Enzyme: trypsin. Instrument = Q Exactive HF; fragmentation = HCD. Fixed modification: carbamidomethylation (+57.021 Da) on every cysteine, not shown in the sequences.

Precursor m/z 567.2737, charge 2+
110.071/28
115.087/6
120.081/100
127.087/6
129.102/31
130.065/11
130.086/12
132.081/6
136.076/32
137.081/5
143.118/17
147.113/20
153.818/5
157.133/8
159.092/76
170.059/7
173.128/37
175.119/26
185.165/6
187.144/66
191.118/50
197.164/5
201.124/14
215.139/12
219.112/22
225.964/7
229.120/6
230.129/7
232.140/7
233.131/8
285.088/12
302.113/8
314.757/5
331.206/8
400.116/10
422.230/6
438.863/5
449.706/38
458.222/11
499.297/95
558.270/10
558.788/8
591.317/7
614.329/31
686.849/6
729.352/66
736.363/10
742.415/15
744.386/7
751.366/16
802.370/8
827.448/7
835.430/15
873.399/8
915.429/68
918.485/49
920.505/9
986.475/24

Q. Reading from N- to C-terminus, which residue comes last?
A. Arginine, written R.

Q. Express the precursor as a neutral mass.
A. Applying (m/z − 1.00728) × 2 yields 1132.533 Da.

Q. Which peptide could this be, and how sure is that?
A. FAWDDPAGVR - very strong

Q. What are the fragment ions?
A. y1 +R 175.119 | y3 +GV 331.206 | y5 +PA 499.297 | y6 +D 614.329 | y7 +D 729.352 | y8 +W 915.429 | y8++ 458.222 | y9 +A 986.475 | b2 +FA 219.112 | y8-NH3++ 449.706 | a2 191.118 | precursor-H2O++ 558.270 | WD internal 302.113 | imm. F 120.081 | imm. W 159.092